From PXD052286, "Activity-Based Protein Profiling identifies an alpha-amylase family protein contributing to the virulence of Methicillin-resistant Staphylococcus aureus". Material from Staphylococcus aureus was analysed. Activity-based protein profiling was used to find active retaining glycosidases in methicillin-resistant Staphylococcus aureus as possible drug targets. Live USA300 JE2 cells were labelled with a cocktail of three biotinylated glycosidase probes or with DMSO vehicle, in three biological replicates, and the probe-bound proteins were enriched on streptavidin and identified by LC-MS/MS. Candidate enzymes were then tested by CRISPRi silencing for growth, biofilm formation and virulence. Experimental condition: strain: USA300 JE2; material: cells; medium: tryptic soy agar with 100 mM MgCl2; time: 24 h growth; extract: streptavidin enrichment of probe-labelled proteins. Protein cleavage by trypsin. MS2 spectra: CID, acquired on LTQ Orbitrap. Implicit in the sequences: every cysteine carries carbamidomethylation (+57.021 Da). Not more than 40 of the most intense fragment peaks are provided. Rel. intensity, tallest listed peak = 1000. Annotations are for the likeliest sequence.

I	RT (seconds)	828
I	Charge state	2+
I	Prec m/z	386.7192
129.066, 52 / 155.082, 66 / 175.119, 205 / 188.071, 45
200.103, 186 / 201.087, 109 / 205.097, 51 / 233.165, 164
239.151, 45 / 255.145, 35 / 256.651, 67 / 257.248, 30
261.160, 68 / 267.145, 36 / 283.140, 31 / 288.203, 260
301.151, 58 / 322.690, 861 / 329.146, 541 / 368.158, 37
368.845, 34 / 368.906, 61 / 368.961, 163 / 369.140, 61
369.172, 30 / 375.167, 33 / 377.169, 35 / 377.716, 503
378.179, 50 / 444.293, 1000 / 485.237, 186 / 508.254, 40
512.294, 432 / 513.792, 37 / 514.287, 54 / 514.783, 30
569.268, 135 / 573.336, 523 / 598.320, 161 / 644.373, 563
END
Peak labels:
b2+ 129.066
y1+ 175.119
b3+ 200.103
internal AE 201.087
y2+ 288.203
a4+ 301.151
y6++ 322.690
b4+ 329.146
b5-H2O+ 368.158
parent-H2O++ 377.716
y4+ 444.293
b6+ 485.237
y5+ 573.336
b7+ 598.320
y6+ 644.373
Candidate sequences:
1) GAAEGVIR [firm]
Modified residues: none | Molecular formula: C32H57N11O11 | Calculated monoisotopic mass: 771.4239 Da | Explained intensity: 74% | Backbone bonds with an ion: 5 of 7 | Neutral mass: 771.424 Da | Stretches of unproven order: G1-A2, G5-V6